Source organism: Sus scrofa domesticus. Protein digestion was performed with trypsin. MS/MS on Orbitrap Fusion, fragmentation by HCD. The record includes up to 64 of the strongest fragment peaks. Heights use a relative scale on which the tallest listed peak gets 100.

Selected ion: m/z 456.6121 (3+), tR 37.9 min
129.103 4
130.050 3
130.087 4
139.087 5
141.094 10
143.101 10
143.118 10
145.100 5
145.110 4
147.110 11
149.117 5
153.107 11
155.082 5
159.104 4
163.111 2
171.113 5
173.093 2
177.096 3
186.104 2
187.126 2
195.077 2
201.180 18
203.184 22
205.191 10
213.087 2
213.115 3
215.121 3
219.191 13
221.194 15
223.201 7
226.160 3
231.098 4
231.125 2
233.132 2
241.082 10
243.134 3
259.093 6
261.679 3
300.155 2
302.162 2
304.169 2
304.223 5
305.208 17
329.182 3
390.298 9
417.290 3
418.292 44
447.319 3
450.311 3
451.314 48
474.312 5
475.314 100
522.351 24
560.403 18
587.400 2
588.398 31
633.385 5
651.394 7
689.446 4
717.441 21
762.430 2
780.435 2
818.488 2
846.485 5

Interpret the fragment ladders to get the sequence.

Converting the precursor at m/z 456.6121 (3+) to neutral mass gives 1366.814 Da.

y series (read from the C-terminus; start 19.018, water plus a proton):
y1 451.314: +432.296 = K(+304.21)
y2 522.351: +71.037 = A
y3 651.394: +129.043 = E
y4 780.435: +129.041 = E
The last y ion falls 587.39 short of MH+, which corresponds to an unassigned stretch

From the N-terminus, the b series, with one proton (1.007) as its origin:
b1 418.292: +417.285 = L/I with the terminal +304.21
b2 475.314: +57.022 = G
b3 588.398: +113.084 = L/I
b4 717.441: +129.043 = E
b5 846.485: +129.044 = E
Spacing between the final b ion and MH+ minus water: 503.33 = a gap (could be A + K(+304.21), in either order)

So the match is [+304.2054]-LGLEEAK[+304.2054], and its mass works out to 1366.828 Da. Note that the steps do not separate L from I.

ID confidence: 0.98
Fragment matches:
- int(GL-CO), 143.118
- int(GL), 171.113
- y1(2+), 226.160
- int(EE-CO), 231.098
- int(EE-H2O), 241.082
- int(LE), 243.134
- int(EE), 259.093
- y2(2+), 261.679
- int(GLE), 300.155
- tag ion, 305.208
- a1, 390.298
- b1, 418.292
- a2, 447.319
- y1, 451.314
- b2, 475.314
- y2, 522.351
- a3, 560.403
- b3, 588.398
- y3-H2O, 633.385
- y3, 651.394
- a4, 689.446
- b4, 717.441
- y4-H2O, 762.430
- y4, 780.435
- a5, 818.488
- b5, 846.485